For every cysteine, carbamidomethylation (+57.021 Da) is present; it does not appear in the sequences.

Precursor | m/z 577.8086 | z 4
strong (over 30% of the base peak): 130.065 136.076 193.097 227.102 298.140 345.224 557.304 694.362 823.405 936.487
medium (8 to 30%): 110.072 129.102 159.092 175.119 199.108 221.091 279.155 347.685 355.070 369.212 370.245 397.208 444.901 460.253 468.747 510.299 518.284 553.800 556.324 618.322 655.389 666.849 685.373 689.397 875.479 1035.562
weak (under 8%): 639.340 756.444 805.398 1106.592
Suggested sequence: GYVKAGLWTPEAVIEHPDAVR (99%)
Modified residues: none | Theoretical neutral mass: 2307.2012 Da | Bonds covered: 14 of 20 | Observed mass: 2307.205 Da | Order taken from the database: G1-Y2, V3-L7, A19-V20
Identified fragments: {"110.072": "immonium H", "136.076": "immonium Y", "159.092": "immonium W", "175.119": "y1", "193.097": "a2", "199.108": "internal TP", "221.091": "b2", "227.102": "internal PE", "279.155": "y5++", "298.140": "internal PEA", "345.224": "y3", "347.685": "y6++", "370.245": "internal KAGL", "397.208": "internal PEAV", "444.901": "y12+++", "460.253": "y4", "468.747": "y8++", "518.284": "y9++", "553.800": "y10++", "557.304": "y5", "618.322": "y11++", "666.849": "y12++", "689.397": "b7", "694.362": "y6", "805.398": "y7-H2O", "823.405": "y7", "875.479": "b8", "936.487": "y8", "1035.562": "y9", "1106.592": "y10"}

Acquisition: Organism: Homo sapiens. Proteolysis: trypsin. Fragmentation mode: HCD.